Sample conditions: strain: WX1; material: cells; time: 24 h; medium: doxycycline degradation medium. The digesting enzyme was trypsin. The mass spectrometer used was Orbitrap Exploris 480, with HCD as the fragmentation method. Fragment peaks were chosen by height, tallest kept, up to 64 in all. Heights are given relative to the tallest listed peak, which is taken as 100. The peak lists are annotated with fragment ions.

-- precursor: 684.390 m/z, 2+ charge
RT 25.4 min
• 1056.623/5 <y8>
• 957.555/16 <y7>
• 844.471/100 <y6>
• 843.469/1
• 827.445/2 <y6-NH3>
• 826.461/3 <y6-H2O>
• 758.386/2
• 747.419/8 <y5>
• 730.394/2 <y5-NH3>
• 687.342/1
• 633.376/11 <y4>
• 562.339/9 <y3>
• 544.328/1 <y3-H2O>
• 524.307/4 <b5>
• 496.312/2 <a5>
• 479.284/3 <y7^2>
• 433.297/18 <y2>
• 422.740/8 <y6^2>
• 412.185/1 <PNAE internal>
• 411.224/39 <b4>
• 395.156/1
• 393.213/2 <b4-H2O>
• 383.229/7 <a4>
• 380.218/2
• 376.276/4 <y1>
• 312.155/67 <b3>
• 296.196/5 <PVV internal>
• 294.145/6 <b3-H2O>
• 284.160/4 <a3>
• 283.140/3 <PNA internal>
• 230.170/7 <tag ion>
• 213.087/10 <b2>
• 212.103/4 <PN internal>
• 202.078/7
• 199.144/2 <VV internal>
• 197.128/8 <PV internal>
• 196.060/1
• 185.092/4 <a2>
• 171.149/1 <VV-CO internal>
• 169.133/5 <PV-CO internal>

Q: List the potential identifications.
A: DPVVIPNAEGK[TMT6plex]
Match probability: 99%
Other candidates: none

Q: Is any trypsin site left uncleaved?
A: None present.

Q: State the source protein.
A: Chaperone protein DnaK (dnaK, A0A0N0ZVN3, Chryseobacterium indologenes), residues 23 to 33; number of other genes with the same peptide: 1.